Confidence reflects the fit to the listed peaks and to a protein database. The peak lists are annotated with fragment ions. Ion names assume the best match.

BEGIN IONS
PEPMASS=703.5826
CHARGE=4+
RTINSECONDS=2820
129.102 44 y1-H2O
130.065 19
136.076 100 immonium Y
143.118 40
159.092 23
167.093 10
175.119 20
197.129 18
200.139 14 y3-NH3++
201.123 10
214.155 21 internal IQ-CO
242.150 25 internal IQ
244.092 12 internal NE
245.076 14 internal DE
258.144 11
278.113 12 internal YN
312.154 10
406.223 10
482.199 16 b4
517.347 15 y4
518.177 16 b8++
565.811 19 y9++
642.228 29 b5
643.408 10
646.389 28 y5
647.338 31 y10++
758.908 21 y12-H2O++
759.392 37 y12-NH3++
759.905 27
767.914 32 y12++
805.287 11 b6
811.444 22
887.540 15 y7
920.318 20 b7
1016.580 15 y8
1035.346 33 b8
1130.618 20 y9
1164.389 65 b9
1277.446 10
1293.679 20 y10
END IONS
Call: [+57.0215]-SAHEC[+57.0215]YDDEIQLYNEQIETLRK
Confidence: 50%
Could also be: SAH[+57.0215]EC[+57.0215]YDDEIQLYNEQIETLRK - 20%; SAHE[+57.0215]C[+57.0215]YDDEIQLYNEQIETLRK - 5%
Observed mass: 2810.301 Da

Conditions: The biological source of the sample is Homo sapiens. Recorded for this sample: material: lens fiber cells; extract: urea-insoluble fraction; lens region: cortex. The digestion used trypsin. Instrument: Q Exactive; fragmentation: HCD.